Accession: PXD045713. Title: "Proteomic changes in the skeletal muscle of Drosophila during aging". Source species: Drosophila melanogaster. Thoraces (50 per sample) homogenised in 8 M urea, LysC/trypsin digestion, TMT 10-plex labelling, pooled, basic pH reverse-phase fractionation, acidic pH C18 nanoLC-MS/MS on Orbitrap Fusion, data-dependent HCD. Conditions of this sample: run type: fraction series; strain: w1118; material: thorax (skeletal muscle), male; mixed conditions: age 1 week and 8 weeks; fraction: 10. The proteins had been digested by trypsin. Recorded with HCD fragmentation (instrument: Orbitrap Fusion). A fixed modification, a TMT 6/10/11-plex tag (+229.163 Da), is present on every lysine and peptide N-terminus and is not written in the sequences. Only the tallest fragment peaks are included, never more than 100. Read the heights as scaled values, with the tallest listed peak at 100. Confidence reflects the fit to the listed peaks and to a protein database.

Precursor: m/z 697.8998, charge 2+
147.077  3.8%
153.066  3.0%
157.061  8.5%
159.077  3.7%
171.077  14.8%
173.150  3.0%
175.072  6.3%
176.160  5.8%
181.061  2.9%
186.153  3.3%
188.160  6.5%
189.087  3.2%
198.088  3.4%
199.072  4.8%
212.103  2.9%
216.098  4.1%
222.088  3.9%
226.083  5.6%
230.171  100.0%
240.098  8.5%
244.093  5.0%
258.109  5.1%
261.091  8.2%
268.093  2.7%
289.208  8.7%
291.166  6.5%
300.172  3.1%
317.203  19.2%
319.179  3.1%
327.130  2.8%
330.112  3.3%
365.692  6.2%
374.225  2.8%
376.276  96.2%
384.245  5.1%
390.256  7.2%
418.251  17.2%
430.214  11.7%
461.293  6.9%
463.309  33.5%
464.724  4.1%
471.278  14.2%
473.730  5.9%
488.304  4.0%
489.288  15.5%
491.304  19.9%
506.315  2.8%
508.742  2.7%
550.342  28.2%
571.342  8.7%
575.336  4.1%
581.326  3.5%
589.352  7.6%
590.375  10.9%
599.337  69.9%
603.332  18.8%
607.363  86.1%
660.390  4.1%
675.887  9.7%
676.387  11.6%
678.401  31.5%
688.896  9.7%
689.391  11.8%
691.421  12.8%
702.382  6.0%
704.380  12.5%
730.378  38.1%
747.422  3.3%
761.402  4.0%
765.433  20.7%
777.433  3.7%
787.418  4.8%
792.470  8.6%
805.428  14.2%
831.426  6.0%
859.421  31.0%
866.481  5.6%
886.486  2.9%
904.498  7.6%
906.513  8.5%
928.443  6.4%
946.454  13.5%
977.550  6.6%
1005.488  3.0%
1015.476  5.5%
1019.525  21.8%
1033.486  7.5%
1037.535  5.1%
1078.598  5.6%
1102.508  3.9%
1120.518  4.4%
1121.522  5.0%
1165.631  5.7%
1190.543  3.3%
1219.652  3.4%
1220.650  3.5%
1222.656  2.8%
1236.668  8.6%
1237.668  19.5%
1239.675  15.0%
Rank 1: STANTTVDK (99%)
Modifications: only the fixed ones
Calculated mass: 1393.7819 Da
Error: +2.3 ppm
Bond coverage: 8 of 8
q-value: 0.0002
Protein's organism: Drosophila melanogaster
Order not fixed by the main ion series: none
Peak annotations:
- 376.276: y1
- 491.304: y2
- 590.375: y3
- 691.421: y4
- 792.470: y5
- 906.513: y6
- 977.550: y7
- 1078.598: y8
- 317.203: b1
- 418.251: b2
- 489.288: b3
- 603.332: b4
- 704.380: b5
- 805.428: b6
- 904.498: b7
- 1019.525: b8
- 471.278: b3-H2O
- 787.418: b6-H2O
- 886.486: b7-H2O
- 289.208: a1
- 390.256: a2
- 461.293: a3
- 575.336: a4
- 676.387: a5
- 777.433: a6
- 688.896: precursor-H2O^2+
- 689.391: precursor-NH3^2+
- 230.171: whole tag